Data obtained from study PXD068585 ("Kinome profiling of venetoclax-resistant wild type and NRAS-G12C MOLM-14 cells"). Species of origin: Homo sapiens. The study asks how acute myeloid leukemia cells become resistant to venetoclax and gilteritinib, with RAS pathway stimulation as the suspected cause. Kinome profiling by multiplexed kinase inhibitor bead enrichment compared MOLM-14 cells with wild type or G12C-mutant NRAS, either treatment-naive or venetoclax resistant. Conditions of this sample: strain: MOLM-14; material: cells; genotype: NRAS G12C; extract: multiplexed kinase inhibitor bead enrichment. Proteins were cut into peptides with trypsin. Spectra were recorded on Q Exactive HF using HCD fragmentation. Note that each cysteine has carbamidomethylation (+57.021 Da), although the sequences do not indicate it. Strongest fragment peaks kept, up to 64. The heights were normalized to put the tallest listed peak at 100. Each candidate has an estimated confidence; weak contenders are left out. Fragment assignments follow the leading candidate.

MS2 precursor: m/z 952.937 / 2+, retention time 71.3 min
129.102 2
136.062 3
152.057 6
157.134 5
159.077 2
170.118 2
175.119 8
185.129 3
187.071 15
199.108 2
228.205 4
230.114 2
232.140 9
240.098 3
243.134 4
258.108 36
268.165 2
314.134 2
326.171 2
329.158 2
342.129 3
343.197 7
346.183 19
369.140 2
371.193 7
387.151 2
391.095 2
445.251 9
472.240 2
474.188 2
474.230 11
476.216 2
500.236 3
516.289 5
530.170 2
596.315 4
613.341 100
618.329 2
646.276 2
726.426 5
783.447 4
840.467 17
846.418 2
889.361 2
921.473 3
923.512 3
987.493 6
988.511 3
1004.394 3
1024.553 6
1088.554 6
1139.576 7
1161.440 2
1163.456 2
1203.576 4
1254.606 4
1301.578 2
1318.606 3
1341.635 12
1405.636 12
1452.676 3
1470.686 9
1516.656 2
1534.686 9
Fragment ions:
175.119,y1 +R
232.140,y2 +G
346.183,y3 +N
445.251,y4 +V
516.289,y5 +A
613.341,y6 +P
726.426,y7 +I
783.447,y8 +G
840.467,y9 +G
1088.554,y11 +TM(+15.99)
1203.576,y12 +D
1318.606,y13 +D
1405.636,y14 +S
1534.686,y15 +E
187.071,b2 +GE
258.108,b3 +A
371.193,b4 +I
500.236,b5 +E
329.158,y3-NH3
596.315,y6-NH3
1024.553,y11-CH4SO
1139.576,y12-CH4SO
1254.606,y13-CH4SO
1301.578,y13-NH3
1341.635,y14-CH4SO
1470.686,y15-CH4SO
1516.656,y15-H2O
240.098,b3-H2O
1161.440,b12-H2O
159.077,a2
230.114,a3
343.197,a4
472.240,a5
157.134,AI-CO internal
185.129,AI internal
243.134,IE internal
268.165,GIP internal
Assignment: GEAIESDDTM(+15.99)GGIPAVNGR (prob. 99%)
Formula: C76H125N23O32S; Monoisotopic mass: 1903.8582 Da; Explained intensity: 81%; Bond coverage: 16 of 18; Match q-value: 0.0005; Taxon: Homo sapiens; Observed mass: 1903.859 Da; Residues whose order the peaks leave open: G1-E2, T9-M10